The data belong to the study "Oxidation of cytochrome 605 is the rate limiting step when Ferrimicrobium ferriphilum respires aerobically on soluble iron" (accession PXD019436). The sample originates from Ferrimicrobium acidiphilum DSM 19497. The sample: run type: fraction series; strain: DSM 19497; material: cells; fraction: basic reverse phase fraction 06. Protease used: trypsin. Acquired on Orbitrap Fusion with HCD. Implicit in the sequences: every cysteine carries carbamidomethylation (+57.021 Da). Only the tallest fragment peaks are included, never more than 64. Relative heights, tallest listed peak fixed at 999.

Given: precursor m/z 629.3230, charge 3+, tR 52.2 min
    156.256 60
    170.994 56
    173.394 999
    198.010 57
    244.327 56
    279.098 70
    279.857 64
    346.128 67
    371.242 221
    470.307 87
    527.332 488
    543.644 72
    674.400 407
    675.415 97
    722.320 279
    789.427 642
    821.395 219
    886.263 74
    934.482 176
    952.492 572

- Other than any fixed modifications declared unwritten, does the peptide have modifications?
  No modifications to list.

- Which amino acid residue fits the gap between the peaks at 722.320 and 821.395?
  For a gap of 99.075, the match is valine (V), with residue mass 99.068.

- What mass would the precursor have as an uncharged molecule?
  The expression (m/z − 1.00728) × 3 evaluates to 1884.947 Da.

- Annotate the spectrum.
  371.24,y3 +PVR
470.31,y4 +V
527.33,y5 +G
674.40,y6 +F
789.43,y7 +D
952.49,y8 +Y
722.32,b6
821.40,b7 +V
934.48,b8 +L
279.10,internal-YD

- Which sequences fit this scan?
  FCSLVDVLYDFGVPVR (confidence 99%)

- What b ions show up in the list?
  b6, b7 and b8.

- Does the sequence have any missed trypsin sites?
  Count: 0.

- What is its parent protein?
  AFG1-like ATPase (FEAC_00760, A0A0D8FYH3), residues 297 to 312.